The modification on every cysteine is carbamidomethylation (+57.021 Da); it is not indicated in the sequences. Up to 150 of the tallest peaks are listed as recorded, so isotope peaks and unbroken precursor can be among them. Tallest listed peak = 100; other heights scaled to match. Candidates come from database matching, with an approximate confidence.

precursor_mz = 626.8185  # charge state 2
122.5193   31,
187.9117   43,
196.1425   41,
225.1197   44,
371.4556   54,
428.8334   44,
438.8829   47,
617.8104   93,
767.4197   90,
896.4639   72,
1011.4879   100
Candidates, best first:
#1 QLDEGGFFIAR | 90%
Calculated monoisotopic mass: 1251.6248 Da; Precursor mass error: -1.9 ppm; Backbone bonds with an ion: 3 of 10; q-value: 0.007; Protein match: Tyrosine-protein kinase Src42A (Src42A, Q9V9J3); Species: Drosophila melanogaster; Residues whose order the peaks leave open: Q1-L2, G5-R11
Annotated peaks: {"767.4197": "y7", "896.4639": "y8", "1011.4879": "y9", "225.1197": "b2-17", "617.8104": "prec-18^2+"}

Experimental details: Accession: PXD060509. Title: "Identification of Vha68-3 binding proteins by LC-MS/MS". The material is from Drosophila melanogaster. Recorded for this sample: strain: S2 cell line; material: cells; extract: anti-HA immunoprecipitate, in-gel digest. Protein cleavage by trypsin. These spectra were measured on Orbitrap Fusion Lumos. The peak lists were processed by MaxQuant, which moves fragments of known charge to their 1+ m/z.